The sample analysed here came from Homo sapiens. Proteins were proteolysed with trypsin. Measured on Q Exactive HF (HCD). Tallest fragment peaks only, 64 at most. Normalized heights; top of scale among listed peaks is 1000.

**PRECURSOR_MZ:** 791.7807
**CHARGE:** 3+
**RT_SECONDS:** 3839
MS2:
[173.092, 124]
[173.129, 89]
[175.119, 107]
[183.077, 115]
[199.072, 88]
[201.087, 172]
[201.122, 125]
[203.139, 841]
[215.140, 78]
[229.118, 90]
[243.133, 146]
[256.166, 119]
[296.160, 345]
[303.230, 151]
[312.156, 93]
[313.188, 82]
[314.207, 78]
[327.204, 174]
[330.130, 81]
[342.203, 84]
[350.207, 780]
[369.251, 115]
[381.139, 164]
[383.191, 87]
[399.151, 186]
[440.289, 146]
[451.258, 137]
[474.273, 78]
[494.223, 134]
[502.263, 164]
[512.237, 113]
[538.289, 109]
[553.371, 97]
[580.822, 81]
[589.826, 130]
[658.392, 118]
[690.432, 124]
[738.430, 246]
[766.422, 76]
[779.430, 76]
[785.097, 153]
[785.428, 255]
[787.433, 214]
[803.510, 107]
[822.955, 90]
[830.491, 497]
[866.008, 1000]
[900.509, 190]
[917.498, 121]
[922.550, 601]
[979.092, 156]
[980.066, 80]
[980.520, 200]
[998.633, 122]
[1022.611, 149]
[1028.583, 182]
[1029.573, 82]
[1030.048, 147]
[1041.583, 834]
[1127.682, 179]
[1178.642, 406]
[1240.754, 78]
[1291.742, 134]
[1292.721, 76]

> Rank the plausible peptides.
EAESLIAK(prop)K(prop)IHPQTIIAGWR, 0.90

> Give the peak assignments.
{"a2": 173.09, "internal SL-CO": 173.13, "y1": 175.12, "b2-H2O": 183.08, "b2": 201.09, "internal SL": 201.12, "internal TI": 215.14, "internal AK(prop)": 256.17, "internal SLI": 314.21, "b3": 330.13, "internal K(prop)K(prop)": 369.25, "b4-H2O": 399.15, "internal AK(prop)K(prop)": 440.29, "b5-H2O": 512.24, "internal IAK(prop)K(prop)": 553.37, "y10-H2O(2+)": 580.82, "y10(2+)": 589.83, "y12(2+)": 738.43, "b13(2+)": 779.43, "y13(2+)": 830.49, "y14(2+)": 866.01, "y15(2+)": 922.55, "y16(2+)": 979.09, "y17(2+)": 1022.61, "y9": 1041.58, "y10": 1178.64, "y11": 1291.74}